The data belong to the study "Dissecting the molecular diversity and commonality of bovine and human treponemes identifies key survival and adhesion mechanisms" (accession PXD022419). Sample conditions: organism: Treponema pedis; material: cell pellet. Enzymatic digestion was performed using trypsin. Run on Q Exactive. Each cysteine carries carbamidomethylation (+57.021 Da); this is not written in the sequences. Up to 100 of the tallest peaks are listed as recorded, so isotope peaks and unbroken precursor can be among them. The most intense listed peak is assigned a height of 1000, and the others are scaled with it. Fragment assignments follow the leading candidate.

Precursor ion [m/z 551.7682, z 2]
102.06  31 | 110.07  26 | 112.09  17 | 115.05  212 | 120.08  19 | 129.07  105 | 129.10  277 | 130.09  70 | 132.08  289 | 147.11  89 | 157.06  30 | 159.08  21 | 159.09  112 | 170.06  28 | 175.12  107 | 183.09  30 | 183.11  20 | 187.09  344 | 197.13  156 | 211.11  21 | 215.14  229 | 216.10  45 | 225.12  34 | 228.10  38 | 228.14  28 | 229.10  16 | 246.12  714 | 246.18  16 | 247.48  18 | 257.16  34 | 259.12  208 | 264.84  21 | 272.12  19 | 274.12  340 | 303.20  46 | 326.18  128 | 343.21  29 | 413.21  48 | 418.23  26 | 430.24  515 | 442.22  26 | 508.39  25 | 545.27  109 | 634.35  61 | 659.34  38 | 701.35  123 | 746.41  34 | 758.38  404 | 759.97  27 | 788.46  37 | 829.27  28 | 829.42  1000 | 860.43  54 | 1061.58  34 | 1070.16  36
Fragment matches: 175.12 is y1; 343.21 is y3; 430.24 is y4; 545.27 is y5; 701.35 is y7; 758.38 is y8; 829.42 is y9; 274.12 is b2; 326.18 is y3-NH3; 413.21 is y4-NH3; 246.12 is a2; 115.05 is int GG; 129.07 is int AG; 272.12 is int GVD; 112.09 is imm(R-NH3); 159.09 is imm(W)
Proposed sequence: SWAGGVDSPAR (99%)
Modified residues: none | Formula: C47H71N15O16 | Matched intensity: 60% | Backbone bonds with an ion: 7 of 10 | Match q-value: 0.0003 | From protein: Solute-binding family 5 protein (TPE_0986, S5ZLM5) | Residues: 444-454 | Stretches of unproven order: S1-W2, G5-V6, P9-A10